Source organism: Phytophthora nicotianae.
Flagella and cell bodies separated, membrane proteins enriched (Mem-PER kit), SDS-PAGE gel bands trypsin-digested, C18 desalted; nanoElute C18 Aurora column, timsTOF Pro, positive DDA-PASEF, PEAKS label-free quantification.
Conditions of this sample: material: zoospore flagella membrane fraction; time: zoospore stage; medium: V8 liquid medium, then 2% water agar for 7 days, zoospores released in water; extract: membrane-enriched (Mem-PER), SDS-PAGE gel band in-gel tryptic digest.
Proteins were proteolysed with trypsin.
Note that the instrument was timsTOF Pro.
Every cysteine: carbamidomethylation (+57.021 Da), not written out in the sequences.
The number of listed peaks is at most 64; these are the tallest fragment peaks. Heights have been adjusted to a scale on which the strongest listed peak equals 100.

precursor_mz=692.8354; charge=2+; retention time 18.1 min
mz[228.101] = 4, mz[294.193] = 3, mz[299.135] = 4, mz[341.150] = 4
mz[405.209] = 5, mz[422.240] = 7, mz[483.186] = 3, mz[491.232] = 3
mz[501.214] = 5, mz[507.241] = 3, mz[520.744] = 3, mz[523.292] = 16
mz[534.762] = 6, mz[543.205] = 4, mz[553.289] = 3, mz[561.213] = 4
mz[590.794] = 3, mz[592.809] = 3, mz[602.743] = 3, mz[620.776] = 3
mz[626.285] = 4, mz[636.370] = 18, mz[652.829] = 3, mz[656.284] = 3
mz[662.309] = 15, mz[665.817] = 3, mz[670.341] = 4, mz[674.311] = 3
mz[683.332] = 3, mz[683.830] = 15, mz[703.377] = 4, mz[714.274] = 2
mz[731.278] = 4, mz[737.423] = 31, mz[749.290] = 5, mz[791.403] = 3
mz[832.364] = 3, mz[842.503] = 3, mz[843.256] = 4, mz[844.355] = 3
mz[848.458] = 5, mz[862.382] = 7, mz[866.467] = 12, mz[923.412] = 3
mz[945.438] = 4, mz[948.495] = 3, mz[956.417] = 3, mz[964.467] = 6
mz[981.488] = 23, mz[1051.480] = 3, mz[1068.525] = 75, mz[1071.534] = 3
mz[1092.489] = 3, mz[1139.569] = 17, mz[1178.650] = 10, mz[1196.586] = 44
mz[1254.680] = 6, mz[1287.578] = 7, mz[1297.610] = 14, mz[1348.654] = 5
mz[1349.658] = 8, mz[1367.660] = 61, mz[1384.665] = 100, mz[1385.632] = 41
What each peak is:
- y3 +QFK, 422.240
- y4 +T, 523.292
- y5 +L, 636.370
- y6 +T, 737.423
- y7 +E, 866.467
- y8 +D, 981.488
- y9 +S, 1068.525
- y9^2, 534.762
- y10 +A, 1139.569
- y11 +G, 1196.586
- y12 +T, 1297.610
- b8, 749.290
- b9 +L, 862.382
- y3-NH3, 405.209
- y7-H2O, 848.458
- y8-NH3, 964.467
- y9-NH3, 1051.480
- b3-H2O, 228.101
- b4-H2O, 299.135
- b8-H2O, 731.278
- b9-H2O, 844.355
- precursor-H2O^2, 683.830
- precursor, 1384.665
What it could be:
  STGASDETLTQFK (confident)
PTMs: none; Calculated mass: 1383.6518 Da; Mass error: +3.2 ppm; Matched intensity: 62%; Protein: D-threonine aldolase (AM587_10010820, W2G5I8); Position in protein: 111-123; Taxon: Phytophthora nicotianae; Residues whose order the peaks leave open: Q11-K13